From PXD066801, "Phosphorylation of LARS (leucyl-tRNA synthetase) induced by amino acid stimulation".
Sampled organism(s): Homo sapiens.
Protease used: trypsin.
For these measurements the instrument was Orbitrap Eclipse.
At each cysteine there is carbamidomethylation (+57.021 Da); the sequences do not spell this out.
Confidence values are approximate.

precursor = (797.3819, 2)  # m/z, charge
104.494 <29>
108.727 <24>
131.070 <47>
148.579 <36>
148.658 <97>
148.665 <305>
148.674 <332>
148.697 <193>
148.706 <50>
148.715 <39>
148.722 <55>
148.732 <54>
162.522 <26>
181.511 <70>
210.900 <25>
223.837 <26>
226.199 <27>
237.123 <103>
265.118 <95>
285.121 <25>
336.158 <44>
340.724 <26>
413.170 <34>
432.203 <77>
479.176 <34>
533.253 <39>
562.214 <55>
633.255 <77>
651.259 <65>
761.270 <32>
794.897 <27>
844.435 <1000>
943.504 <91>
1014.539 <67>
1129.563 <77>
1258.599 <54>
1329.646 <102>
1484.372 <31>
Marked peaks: 844.44 [y7], 237.12 [a2], 1329.65 [y12], 265.12 [b2], 943.50 [y8], 633.26 [b6-H2O], 432.20 [y3], 1129.56 [y10], 1014.54 [y9], 651.26 [b6], 562.21 [b5-H2O], 1258.60 [y11], 336.16 [b3], 533.25 [y4], 479.18 [int YAED]
Proposed peptide: TYAEDAVPTLTPCR - confident
Modified residues: only the fixed ones | Elemental formula: C68H108N18O24S | Calculated monoisotopic mass: 1592.7505 Da | Error: -0.8 ppm | Bond coverage: 8 of 13 | From protein: Cytochrome b-c1 complex subunit 1, mitochondrial (UQCRC1, P31930) | Location: 256-269 | Taxon: Homo sapiens | Measured neutral mass: 1592.749 Da | Cleavage: one end was not made by the enzyme